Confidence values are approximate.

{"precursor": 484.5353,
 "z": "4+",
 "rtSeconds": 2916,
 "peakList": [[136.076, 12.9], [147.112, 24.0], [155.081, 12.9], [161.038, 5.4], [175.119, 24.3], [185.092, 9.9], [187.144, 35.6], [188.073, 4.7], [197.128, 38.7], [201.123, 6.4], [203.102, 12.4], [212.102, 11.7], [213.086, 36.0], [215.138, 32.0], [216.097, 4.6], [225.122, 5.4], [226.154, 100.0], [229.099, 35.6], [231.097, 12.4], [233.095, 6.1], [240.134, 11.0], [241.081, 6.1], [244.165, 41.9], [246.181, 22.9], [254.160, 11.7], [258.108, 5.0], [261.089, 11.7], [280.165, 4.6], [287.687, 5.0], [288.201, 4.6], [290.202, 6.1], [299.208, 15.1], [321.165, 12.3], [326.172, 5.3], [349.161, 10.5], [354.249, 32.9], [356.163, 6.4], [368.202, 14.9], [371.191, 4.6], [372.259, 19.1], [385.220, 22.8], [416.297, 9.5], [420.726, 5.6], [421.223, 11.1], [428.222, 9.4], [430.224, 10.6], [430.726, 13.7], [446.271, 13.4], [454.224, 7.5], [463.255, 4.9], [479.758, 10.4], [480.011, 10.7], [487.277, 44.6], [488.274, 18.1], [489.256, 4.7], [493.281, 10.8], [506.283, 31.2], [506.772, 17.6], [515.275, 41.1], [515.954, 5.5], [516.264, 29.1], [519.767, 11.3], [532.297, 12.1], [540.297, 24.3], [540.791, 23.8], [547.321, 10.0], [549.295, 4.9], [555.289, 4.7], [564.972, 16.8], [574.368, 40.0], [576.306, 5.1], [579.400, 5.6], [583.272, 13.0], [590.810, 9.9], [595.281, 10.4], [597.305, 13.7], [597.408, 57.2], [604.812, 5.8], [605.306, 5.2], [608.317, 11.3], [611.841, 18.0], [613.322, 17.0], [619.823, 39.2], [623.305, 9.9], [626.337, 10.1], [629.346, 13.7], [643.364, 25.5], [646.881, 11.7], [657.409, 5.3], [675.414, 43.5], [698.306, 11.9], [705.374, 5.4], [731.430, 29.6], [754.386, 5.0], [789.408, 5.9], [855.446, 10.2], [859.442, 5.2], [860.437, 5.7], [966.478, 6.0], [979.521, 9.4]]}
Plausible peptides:
1. RPNFKPDIQEIPKKPK	0.99
Modifications: none; Chemical formula: C89H147N25O23; Share of listed intensity explained: 31%; Species: Homo sapiens; Order not fixed by the main ion series: R1-P2, P6-D7, I8-E10, P12-K13
Peaks accounted for: 147.112 [y1], 226.154 [y2-H2O], 244.165 [y2], 254.160 [b2], 299.208 [y5^2+], 354.249 [y3-H2O], 368.202 [b3], 372.259 [y3], 428.222 [b7^2+], 487.277 [a4], 515.275 [b4], 597.408 [y5], 604.812 [b10-NH3^2+], 613.322 [b10^2+], 626.337 [b5-NH3], 643.364 [b5], 646.881 [y11^2+], 855.446 [b7]

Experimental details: In terms of species, the sample is from Homo sapiens. Recorded for this sample: material: cultured cells; fraction: HILIC fraction 13. For digestion, trypsin was used. The peptide ions were fragmented by HCD.